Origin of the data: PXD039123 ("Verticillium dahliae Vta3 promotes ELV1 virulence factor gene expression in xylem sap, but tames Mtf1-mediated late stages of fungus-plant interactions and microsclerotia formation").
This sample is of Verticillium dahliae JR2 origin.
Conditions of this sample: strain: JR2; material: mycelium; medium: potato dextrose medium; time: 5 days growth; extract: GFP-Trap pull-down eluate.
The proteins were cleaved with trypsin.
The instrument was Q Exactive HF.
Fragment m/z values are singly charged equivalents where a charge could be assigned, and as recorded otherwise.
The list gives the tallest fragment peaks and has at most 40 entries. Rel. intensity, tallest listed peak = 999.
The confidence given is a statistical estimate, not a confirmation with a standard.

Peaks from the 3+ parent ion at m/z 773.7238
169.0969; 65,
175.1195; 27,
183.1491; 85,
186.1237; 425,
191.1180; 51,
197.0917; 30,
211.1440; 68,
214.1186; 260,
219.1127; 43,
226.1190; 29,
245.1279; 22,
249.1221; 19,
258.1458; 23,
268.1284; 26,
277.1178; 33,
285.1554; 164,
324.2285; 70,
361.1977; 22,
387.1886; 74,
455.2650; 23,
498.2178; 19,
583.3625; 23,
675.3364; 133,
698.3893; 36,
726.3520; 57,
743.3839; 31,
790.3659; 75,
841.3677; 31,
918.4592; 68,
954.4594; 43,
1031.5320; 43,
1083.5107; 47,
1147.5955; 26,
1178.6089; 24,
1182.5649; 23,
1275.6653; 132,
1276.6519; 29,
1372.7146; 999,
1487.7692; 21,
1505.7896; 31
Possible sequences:
#1 NVAFETGLDPPFLKDWQWR - almost certain, 99%
Modified residues: none | Molecular formula: C110H155N27O29 | Explained intensity: 80% | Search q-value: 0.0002 | Source protein: Phosphoketolase (BJF96_g5862, A0A2J8DGH6) | Residues: 793-811 | Organism: Verticillium dahliae | Precursor neutral mass: 2318.150 Da | Order not fixed by the main ion series: N1-V2, F4-D9, W16-Q17
Assignments:
| m/z | ion |
|---|---|
| 175.1195 | y(1) +R |
| 361.1977 | y(2) +W |
| 675.3364 | y(4) +WQ |
| 790.3659 | y(5) +D |
| 918.4592 | y(6) +K |
| 1031.5320 | y(7) +L |
| 1178.6089 | y(8) +F |
| 1275.6653 | y(9) +P |
| 1372.7146 | y(10) +P |
| 214.1186 | b(2) +NV |
| 285.1554 | b(3) +A |
| 197.0917 | b(2)-17 |
| 268.1284 | b(3)-17 |
| 186.1237 | a(2) |
| 191.1180 | internal-AF-28 |
| 219.1127 | internal-AF |
| 245.1279 | internal-PF |
| 249.1221 | internal-FE-28 |
| 277.1178 | internal-FE |
| 387.1886 | internal-TGLD |
| 455.2650 | internal-PPFL |
| 583.3625 | internal-PPFLK |
| 698.3893 | internal-PPFLKD |